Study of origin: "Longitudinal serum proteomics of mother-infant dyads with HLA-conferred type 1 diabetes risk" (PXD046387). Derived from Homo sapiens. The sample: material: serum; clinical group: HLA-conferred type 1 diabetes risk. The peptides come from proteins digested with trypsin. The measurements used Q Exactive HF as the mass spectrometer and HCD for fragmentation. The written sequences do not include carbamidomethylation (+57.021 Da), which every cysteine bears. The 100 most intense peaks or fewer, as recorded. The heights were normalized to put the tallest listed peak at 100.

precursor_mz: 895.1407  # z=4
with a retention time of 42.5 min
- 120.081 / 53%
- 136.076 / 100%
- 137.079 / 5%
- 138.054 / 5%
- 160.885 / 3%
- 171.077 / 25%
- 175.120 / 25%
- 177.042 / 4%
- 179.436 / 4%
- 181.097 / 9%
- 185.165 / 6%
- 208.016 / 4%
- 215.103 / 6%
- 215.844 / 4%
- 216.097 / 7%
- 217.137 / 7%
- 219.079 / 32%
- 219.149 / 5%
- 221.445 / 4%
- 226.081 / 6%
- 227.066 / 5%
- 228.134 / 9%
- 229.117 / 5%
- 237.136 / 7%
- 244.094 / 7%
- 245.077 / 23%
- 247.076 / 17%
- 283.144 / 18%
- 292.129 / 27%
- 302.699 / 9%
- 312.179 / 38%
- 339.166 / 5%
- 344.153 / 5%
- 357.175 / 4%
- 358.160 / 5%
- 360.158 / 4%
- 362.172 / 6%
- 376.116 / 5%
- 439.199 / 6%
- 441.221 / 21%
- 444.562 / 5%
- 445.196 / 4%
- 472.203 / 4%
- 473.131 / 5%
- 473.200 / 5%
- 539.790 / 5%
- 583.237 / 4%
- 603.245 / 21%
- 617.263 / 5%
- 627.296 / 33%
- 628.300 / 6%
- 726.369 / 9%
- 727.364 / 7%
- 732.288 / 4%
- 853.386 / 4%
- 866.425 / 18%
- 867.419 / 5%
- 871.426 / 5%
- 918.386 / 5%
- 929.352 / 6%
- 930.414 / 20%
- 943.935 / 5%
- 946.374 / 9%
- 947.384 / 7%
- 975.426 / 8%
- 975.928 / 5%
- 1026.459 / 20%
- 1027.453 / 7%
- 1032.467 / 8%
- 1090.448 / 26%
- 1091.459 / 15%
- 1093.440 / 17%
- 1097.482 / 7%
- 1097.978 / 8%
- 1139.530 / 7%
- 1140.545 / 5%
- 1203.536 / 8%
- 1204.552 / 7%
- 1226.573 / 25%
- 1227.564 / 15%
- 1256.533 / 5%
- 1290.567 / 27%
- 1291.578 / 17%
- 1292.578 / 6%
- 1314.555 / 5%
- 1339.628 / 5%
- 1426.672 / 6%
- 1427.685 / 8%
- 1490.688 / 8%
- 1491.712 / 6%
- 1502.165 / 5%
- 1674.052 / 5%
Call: DMENLEDVFYQMIDESQSLSLCGM[Oxidation]VWEHR 0.99
Modifications: oxidation on M24
Chemical formula: C152H229N39O53S4
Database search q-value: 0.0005
Organism: Homo sapiens
Observed mass: 3576.534 Da
Order not fixed by the main ion series: D1-M2, N4-L5, D7-V8, M12-I13, D14-E15, S16-Q17, S18-L19, G23-M24
Fragment annotation:
imm(F) 120.081
imm(Y) 136.076
imm(Y) M+1 137.079
y1 175.120
int DV 215.103
int SQ 216.097
a2 219.079
int EN-H2O 226.081
int ED-H2O 227.066
int NL 228.134
int ID 229.117
int EN 244.094
int ED 245.077
b2 247.076
int YQ 292.129
y2 312.179
int ENL-H2O 339.166
int ENL 357.175
int LED 358.160
int MID 360.158
int DVF 362.172
b3 376.116
int FYQ 439.199
y3 441.221
int NLED 472.203
b4-NH3 473.131
b5 603.245
y4 627.296
y4 M+1 628.300
y5 726.369
b6 732.288
y14++ 853.386
y7-CH4SO 866.425
a8 918.386
b8-NH3 929.352
y7 930.414
b8 946.374
b8 M+1 947.384
y16++ 975.426
y16++ M+1 975.928
y8-CH4SO 1026.459
y8-CH4SO M+1 1027.453
y8 1090.448
y8 M+1 1091.459
b9 1093.440
y18++ 1097.482
y18++ M+1 1097.978
y9 1203.536
y10-CH4SO 1226.573
b10 1256.533
y10 1290.567
y10 M+1 1291.578
y10 M+2 1292.578
y12 1490.688